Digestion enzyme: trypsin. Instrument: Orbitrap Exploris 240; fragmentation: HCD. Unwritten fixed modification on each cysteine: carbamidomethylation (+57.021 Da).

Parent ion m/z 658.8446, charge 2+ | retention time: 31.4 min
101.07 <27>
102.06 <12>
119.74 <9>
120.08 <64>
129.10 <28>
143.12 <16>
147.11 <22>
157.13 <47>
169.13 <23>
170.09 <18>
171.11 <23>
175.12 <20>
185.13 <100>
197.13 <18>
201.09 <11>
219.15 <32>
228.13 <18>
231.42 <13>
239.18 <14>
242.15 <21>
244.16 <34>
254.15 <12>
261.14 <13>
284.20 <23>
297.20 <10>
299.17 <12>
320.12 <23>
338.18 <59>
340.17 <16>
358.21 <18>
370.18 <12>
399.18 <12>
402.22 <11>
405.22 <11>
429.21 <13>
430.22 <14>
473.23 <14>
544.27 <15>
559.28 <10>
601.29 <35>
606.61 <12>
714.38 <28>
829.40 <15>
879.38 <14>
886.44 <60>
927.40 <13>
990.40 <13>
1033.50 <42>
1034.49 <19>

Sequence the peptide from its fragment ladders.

The 2+ precursor at m/z 658.8446 corresponds to a neutral mass of 1315.675 Da.

Beginning at water plus a proton (19.018), read the y ions from the C-terminus:
y1 147.11: +128.09 = K
y2 244.16: +97.05 = P
y3 358.21: +114.05 = N
y4 473.23: +115.02 = D
y5 544.27: +71.04 = A
y6 601.29: +57.02 = G
y7 714.38: +113.09 = L/I
y8 829.40: +115.02 = D
y9 886.44: +57.04 = G
y10 1033.50: +147.06 = F
Interval from the last y ion to the full peptide (MH+): 283.18 = unidentified residues

b series (read from the N-terminus; start 1.007, a proton):
b2 185.13: +184.12 = possibly A + L/I (order not shown)
b3 284.20: +99.07 = V

These singly charged ions give only part of the sequence: [184.12 Da]VFGDLGADNPK. L = Leu or Ile.

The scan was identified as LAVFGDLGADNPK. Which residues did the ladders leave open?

184.12 Da is LA, whose residues add up to 184.121.
The peptide's calculated mass is 1315.677 Da.

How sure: secure, 99%
Identified fragments:
120.08  imm. F
129.10  y1-H2O
143.12  internal-AV-CO
147.11  y1
157.13  a2
171.11  internal-AV
185.13  b2
242.15  internal-LGA
244.16  y2
284.20  b3
320.12  internal-FGD
358.21  y3
473.23  y4
544.27  y5
601.29  y6
714.38  y7
829.40  y8
886.44  y9
1033.50  y10